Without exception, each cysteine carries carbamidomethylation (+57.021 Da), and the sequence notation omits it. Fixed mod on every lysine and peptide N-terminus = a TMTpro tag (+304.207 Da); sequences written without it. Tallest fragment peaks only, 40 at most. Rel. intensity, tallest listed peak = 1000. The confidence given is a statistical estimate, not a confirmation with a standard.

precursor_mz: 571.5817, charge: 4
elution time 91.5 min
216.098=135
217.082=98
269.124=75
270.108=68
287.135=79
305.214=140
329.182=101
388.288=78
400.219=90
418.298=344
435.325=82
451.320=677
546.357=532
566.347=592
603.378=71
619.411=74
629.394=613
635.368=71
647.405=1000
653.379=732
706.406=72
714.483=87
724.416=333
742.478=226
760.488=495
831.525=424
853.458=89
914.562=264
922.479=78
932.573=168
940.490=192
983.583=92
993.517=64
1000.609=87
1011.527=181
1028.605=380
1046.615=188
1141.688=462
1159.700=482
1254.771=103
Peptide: LQTLATNLLASEASDK [99%]
Mods: only the fixed ones | Calculated monoisotopic mass: 2282.2979 Da | Mass error: -0.1 ppm | Share of listed intensity explained: 94% | Protein match: WD repeat-containing protein 7 (Wdr7, Q9ERH3) | Protein positions: 648-663 | Neutral mass: 2282.298 Da | Residues whose order the peaks leave open: none
Peaks accounted for:
647.41,b3
653.38,y3
451.32,y1
629.39,b3-H2O
566.35,y2
546.36,b2
760.49,b4
1159.70,b8
1141.69,b8-H2O
831.53,b5
1028.61,b7-H2O
418.30,b1
724.42,y4
914.56,b6-H2O
742.48,b4-H2O
940.49,y6
1046.62,b7
1011.53,y7
932.57,b6
305.21,intact tag
216.10,internal TN
1254.77,b9-H2O
329.18,internal TNL
217.08,internal SE
400.22,internal LATN
853.46,y5
287.14,internal ATN
922.48,y6-H2O
269.12,internal ATN-H2O
619.41,a3
706.41,y4-H2O
635.37,y3-H2O
993.52,y7-H2O

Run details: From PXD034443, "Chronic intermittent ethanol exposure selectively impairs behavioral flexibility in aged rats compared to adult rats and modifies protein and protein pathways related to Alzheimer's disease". The sample was taken from Rattus norvegicus. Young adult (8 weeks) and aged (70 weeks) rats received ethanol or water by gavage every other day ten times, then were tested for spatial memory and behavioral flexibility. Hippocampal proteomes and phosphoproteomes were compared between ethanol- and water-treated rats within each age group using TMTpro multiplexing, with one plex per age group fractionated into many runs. Sample details: material: hippocampus; time: aged (70 weeks old at start); tmt mix: ethanol gavage and water gavage rats; fraction: 13. Peptides were generated by digestion with trypsin. The measurements were made on Q Exactive HF.